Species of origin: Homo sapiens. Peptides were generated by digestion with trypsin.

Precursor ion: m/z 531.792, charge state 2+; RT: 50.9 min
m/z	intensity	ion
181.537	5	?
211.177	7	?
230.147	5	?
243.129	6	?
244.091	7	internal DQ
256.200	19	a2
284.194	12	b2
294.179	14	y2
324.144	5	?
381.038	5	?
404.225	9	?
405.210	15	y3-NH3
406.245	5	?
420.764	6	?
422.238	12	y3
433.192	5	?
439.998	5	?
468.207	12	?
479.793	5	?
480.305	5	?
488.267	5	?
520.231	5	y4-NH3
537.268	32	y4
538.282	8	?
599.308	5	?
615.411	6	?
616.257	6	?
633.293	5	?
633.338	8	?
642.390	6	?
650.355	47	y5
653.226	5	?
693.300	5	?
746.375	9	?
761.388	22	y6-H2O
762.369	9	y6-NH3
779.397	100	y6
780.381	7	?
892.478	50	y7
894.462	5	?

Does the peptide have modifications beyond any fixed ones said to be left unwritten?
Yes, it is modified: carbamidomethylation on the N-terminus.

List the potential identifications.
[+57.0215]-ILELDQFK (85%); anything else (15%)

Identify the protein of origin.
X-ray repair cross-complementing protein 6 (XRCC6, P12956), residues 116 to 123.

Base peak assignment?
m/z 779.397 = y6; the last 6 residues (ELDQFK), charge 1+.

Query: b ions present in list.
b2.